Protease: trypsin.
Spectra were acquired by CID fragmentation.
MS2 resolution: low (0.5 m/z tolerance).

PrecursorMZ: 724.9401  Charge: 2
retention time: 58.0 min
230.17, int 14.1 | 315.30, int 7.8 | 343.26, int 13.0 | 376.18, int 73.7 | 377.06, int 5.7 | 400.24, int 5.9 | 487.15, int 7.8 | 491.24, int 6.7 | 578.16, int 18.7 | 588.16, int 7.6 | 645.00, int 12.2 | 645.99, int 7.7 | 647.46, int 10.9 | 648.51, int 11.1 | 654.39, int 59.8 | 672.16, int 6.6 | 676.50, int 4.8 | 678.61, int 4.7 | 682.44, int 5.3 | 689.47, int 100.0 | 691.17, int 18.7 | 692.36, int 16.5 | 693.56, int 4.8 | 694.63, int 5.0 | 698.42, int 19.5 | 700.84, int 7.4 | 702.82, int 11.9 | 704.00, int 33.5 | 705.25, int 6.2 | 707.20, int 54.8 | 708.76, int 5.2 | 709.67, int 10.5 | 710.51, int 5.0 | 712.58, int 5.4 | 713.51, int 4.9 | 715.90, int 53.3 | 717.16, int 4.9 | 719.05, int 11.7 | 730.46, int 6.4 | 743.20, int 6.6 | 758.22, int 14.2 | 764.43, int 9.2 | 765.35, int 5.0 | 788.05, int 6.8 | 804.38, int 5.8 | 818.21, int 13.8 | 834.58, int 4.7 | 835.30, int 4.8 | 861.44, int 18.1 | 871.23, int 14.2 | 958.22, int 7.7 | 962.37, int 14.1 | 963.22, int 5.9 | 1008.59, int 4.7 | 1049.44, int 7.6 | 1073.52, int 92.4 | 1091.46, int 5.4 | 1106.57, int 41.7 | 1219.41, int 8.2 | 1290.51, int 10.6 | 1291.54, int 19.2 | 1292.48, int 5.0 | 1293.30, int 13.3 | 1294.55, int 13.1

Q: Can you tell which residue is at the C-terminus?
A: Lysine [K].

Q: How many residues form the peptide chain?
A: The peptide has 10 residues.

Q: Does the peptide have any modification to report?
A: Yes, this peptide carries a TMT 6/10/11-plex tag on the N-terminus and a TMT 6/10/11-plex tag on K10.

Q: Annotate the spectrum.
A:
  376.18 y1+ +K(tmt)
  491.24 y2+ +D
  578.16 y3+ +S
  691.17 y4+ +L
  804.38 y5+ +L
  861.44 y6+ +G
  962.37 y7+ +T
  1049.44 y8+ +S
  1106.57 y9+ +G
  343.26 b1+ +(tmt)-I
  400.24 b2+ +G
  487.15 b3+ +S
  588.16 b4+ +T
  645.00 b5+ +G
  758.22 b6+ +L
  871.23 b7+ +L
  1073.52 b9+ +SD
  715.90 p-H2O++
  377.06 y1+ isotope
  963.22 y7+ isotope

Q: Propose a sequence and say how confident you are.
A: (tmt)-IGSTGLLSDK(tmt) (very strong)

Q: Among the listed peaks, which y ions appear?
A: y1, y2, y3, y4, y5, y6, y7, y8 and y9.

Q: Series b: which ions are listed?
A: b1, b2, b3, b4, b5, b6, b7 and b9.

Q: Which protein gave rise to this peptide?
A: Zinc transporter ZIP11 (Slc39a11, Q8BWY7), residues 143 to 152.